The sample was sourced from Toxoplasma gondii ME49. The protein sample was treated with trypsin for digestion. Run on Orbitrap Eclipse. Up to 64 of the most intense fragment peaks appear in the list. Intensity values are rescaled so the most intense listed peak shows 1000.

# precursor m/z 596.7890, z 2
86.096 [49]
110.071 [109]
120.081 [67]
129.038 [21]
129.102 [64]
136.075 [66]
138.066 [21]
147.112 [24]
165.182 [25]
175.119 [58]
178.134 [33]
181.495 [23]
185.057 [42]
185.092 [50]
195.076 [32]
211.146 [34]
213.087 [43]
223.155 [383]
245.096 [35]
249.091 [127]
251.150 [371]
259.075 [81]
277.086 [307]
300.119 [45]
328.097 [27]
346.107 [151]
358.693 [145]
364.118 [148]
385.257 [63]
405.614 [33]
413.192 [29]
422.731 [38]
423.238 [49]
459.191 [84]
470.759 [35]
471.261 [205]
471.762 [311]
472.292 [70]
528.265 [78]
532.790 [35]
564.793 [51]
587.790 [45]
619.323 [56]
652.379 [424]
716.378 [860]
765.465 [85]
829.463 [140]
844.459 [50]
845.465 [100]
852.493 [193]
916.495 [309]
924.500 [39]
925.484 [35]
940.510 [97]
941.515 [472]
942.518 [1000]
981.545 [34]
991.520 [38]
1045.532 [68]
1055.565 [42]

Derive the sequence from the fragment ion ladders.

With m/z 596.7890 and charge 2+, the precursor has a neutral mass of 1191.563 Da.

y ladder as read from the C-terminus, with water plus a proton (19.018) as the base:
y1 175.119: +156.101 = R
y3 385.257: +210.138 = a gap that may be L/I + P (this step gives no order)
y4 472.292: +87.035 = S
y5 619.323: +147.031 = M(+15.99)
y6 716.378: +97.055 = P
y7 829.463: +113.085 = L/I
y8 916.495: +87.032 = S
y9 1045.532: +129.037 = E
Last y ion to MH+: 147.04 = M(+15.99)

b series, N-terminal residue first, counted from a proton (1.007):
b2 277.086: +276.079 = a gap that may be E + M(+15.99) (this step gives no order)
b3 364.118: +87.032 = S

Together the steps give M[+15.9949]ESLPM[+15.9949]S[210.138 Da]R, with each open stretch written as its mass. Each L may be isoleucine.

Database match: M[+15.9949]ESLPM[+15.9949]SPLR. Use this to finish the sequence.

210.138: PL, 210.137 by calculation
Peptide mass: 1191.563 Da (calculated).

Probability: 99%
Fragment assignments:
86.096: imm(L/I)
175.119: y1
213.087: b2-CH4SO
249.091: a2
259.075: b2-H2O
277.086: b2
300.119: b3-CH4SO
346.107: b3-H2O
358.693: y6++
364.118: b3
385.257: y3
459.191: b4-H2O
472.292: y4
564.793: p-CH4SO++
587.790: p-H2O++
619.323: y5
652.379: y6-CH4SO
716.378: y6
765.465: y7-CH4SO
829.463: y7
852.493: y8-CH4SO
916.495: y8
981.545: y9-CH4SO
1045.532: y9